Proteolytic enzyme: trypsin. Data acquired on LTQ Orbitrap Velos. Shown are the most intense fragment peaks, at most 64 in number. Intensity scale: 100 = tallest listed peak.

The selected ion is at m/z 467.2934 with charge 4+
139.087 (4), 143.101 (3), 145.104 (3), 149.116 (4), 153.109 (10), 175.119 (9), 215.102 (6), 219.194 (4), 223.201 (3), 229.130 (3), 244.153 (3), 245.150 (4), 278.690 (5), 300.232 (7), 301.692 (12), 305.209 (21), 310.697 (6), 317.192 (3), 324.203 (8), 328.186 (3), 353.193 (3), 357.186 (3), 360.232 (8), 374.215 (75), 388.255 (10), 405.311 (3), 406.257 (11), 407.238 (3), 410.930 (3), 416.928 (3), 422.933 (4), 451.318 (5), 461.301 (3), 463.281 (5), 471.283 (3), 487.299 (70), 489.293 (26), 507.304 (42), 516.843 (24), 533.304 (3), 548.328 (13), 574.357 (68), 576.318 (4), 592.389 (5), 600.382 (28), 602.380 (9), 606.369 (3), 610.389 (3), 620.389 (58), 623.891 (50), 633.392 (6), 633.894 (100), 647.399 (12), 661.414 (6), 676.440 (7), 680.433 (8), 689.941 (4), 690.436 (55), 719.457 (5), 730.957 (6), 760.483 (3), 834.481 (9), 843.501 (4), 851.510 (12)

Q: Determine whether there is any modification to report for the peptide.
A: Yes, it bears an iTRAQ 8-plex tag on the N-terminus and an iTRAQ 8-plex tag on K6.

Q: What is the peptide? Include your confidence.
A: [iTRAQ8plex]-TTLVDK[iTRAQ8plex]LLGAAR (near certain, 99%)

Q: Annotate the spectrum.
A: 175.119 = y1; 317.192 = y3; 374.215 = y4; 487.299 = y5; 244.153 = y5(2+); 600.382 = y6; 516.843 = y7(2+); 574.357 = y8(2+); 623.891 = y9(2+); 680.433 = y10(2+); 730.957 = y11(2+); 406.257 = b1; 507.304 = b2; 620.389 = b3; 719.457 = b4; 834.481 = b5; 633.894 = b6(2+); 690.436 = b7(2+); 229.130 = y2-17; 357.186 = y4-17; 489.293 = b2-18; 602.380 = b3-18; 592.389 = a3; 215.102 = internal-VD; 328.186 = internal-LVD; 647.399 = internal-VDK[iTRAQ8plex]; 661.414 = internal-DK[iTRAQ8plex]L; 760.483 = internal-LVDK[iTRAQ8plex]; 305.209 = cleaved tag

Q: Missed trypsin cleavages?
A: 1, C-terminal to K6.

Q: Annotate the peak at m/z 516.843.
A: For m/z 516.843, the assignment is y7(2+): the last 7 residues (KLLGAAR), charge 2+.

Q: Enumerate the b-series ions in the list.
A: b1, b2, b3, b4, b5, b6 and b7.

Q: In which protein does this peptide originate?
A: Tr-type G domain-containing protein (PTTT1_LOCUS16982, A0A8J9S732), residues 6 to 17.